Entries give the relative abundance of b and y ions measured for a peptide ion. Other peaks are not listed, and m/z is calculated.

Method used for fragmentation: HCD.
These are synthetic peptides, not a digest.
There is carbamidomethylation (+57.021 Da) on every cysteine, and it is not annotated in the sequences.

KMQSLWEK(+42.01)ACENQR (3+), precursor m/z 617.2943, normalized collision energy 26
<pre>
175.119; I=7 <y1>
303.178; I=6 <y2>
353.650; I=18 <y5^2>
388.201; I=7 <b3>
389.169; I=5 <y6^2>
417.220; I=17 <y3>
474.222; I=16 <y7^2>
475.233; I=4 <b4>
537.276; I=10 <b8^2>
538.743; I=2 <y8^2>
546.263; I=33 <y4>
572.795; I=4 <b9^2>
588.317; I=24 <b5>
631.783; I=9 <y9^2>
706.294; I=92 <y5>
774.397; I=22 <b6>
777.331; I=100 <y6>
903.439; I=20 <b7>
947.436; I=26 <y7>
1073.545; I=12 <b8>
1076.479; I=11 <y8>
1144.582; I=9 <b9>
</pre>

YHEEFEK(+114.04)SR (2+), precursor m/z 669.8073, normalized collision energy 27
<pre>
175.119; I=1 <y1>
262.151; I=4 <y2>
301.130; I=68 <b2>
430.172; I=18 <b3>
504.289; I=6 <y3>
559.215; I=9 <b4>
588.276; I=64 <y8^2>
633.331; I=8 <y4>
706.283; I=4 <b5>
780.400; I=17 <y5>
835.326; I=3 <b6>
909.442; I=32 <y6>
1038.485; I=100 <y7>
1077.464; I=2 <b7>
1164.496; I=2 <b8>
</pre>

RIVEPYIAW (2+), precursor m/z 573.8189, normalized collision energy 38
<pre>
205.097; I=98 <y1>
270.192; I=2 <b2>
276.134; I=33 <y2>
298.182; I=3 <b5^2>
369.261; I=4 <b3>
436.255; I=2 <b7^2>
498.303; I=42 <b4>
595.356; I=17 <b5>
758.420; I=100 <b6>
871.504; I=29 <b7>
942.541; I=21 <b8>
</pre>

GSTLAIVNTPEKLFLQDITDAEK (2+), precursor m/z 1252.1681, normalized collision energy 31
<pre>
147.113; I=12 <y1>
246.108; I=9 <b3>
276.155; I=9 <y2>
347.193; I=41 <y3>
359.193; I=22 <b4>
430.230; I=100 <b5>
462.219; I=25 <y4>
543.314; I=53 <b6>
563.267; I=47 <y5>
642.382; I=19 <b7>
676.351; I=34 <y6>
791.378; I=31 <y7>
823.935; I=9 <y14^2>
857.473; I=22 <b9>
919.437; I=22 <y8>
931.481; I=12 <y16^2>
981.015; I=22 <y17^2>
1032.521; I=28 <y9>
1037.557; I=16 <y18^2>
1073.076; I=19 <y19^2>
1179.589; I=22 <y10>
1292.673; I=22 <y11>
1324.747; I=9 <b13>
1420.768; I=9 <y12>
1471.816; I=9 <b14>
1646.864; I=72 <y14>
1747.911; I=12 <y15>
1861.954; I=25 <y16>
1961.023; I=19 <y17>
</pre>

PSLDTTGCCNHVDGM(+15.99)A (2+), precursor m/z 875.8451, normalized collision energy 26
<pre>
237.090; I=26 <y2>
409.139; I=30 <y4>
413.203; I=31 <b4>
508.207; I=33 <y5>
514.251; I=100 <b5>
615.298; I=35 <b6>
645.266; I=32 <y6>
729.293; I=80 <b13^2>
759.309; I=49 <y7>
831.321; I=86 <b15^2>
832.351; I=37 <b8>
919.340; I=39 <y8>
1079.370; I=29 <y9>
1136.392; I=73 <y10>
1237.439; I=68 <y11>
1243.483; I=31 <b11>
1342.551; I=30 <b12>
</pre>

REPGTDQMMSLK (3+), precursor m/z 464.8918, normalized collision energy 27
<pre>
147.113; I=41 <y1>
260.197; I=17 <y2>
271.140; I=8 <b5^2>
286.151; I=58 <b2>
305.159; I=7 <y5^2>
328.654; I=13 <b6^2>
347.229; I=47 <y3>
383.204; I=4 <b3>
392.683; I=6 <b7^2>
426.701; I=4 <y7^2>
440.225; I=70 <b4>
478.269; I=93 <y4>
541.273; I=43 <b5>
609.310; I=100 <y5>
656.300; I=48 <b6>
737.368; I=35 <y6>
784.358; I=30 <b7>
852.395; I=23 <y7>
915.399; I=10 <b8>
</pre>

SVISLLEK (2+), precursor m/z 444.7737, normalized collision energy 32
<pre>
147.113; I=17 <y1>
187.108; I=49 <b2>
276.155; I=28 <y2>
300.192; I=2 <b3>
351.723; I=2 <y6^2>
387.224; I=1 <b4>
389.239; I=28 <y3>
502.324; I=16 <y4>
589.356; I=63 <y5>
702.440; I=100 <y6>
801.508; I=1 <y7>
</pre>

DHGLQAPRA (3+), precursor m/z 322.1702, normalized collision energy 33
<pre>
172.108; I=13 <y3^2>
246.156; I=9 <y2>
253.093; I=46 <b2>
310.115; I=69 <b3>
343.209; I=100 <y3>
414.246; I=34 <y4>
423.199; I=31 <b4>
551.257; I=7 <b5>
</pre>

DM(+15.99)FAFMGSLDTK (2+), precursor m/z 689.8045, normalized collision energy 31
<pre>
147.113; I=8 <y1>
248.160; I=25 <y2>
263.070; I=100 <b2>
363.187; I=16 <y3>
410.138; I=53 <b3>
476.271; I=9 <y4>
481.175; I=19 <b4>
563.304; I=10 <y5>
620.325; I=48 <y6>
628.244; I=6 <b5>
751.365; I=51 <y7>
759.284; I=1 <b6>
898.434; I=78 <y8>
969.471; I=50 <y9>
1116.539; I=54 <y10>
</pre>

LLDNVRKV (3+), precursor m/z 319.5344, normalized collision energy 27
<pre>
118.086; I=17 <y1>
227.175; I=3 <b2>
246.181; I=6 <y2>
308.200; I=43 <y5^2>
365.714; I=81 <y6^2>
402.282; I=26 <y3>
422.256; I=100 <y7^2>
501.351; I=31 <y4>
615.394; I=73 <y5>
730.421; I=98 <y6>
</pre>